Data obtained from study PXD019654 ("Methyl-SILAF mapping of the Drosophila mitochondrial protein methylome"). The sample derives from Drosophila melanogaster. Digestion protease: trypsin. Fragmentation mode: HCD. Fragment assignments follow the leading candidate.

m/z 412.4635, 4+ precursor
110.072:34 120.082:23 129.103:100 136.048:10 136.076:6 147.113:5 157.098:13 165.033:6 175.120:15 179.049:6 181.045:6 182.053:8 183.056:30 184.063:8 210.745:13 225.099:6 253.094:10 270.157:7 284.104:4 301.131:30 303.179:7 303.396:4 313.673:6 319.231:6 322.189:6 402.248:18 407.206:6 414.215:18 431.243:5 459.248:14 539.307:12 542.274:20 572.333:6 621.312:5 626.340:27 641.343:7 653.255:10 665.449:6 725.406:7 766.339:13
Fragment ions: y1 = 175.12 | y2 = 303.18 | y3 = 402.25 | y4 = 539.31 | y4^2 = 270.16 | y5 = 626.34 | y5^2 = 313.67 | y6 = 725.41 | b2 = 157.10 | a2 = 129.10 | int. SH = 225.10 | int. DH = 253.09 | immonium H = 110.07
Top hit: GVGVDHDELVSHVQR
Match confidence: 99%
Precursor error: +4.6 ppm
Cleavages seen: 7 of 14
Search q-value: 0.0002
Specificity: one end was not made by the enzyme
Stretches of unproven order: G1-V2, G3-L9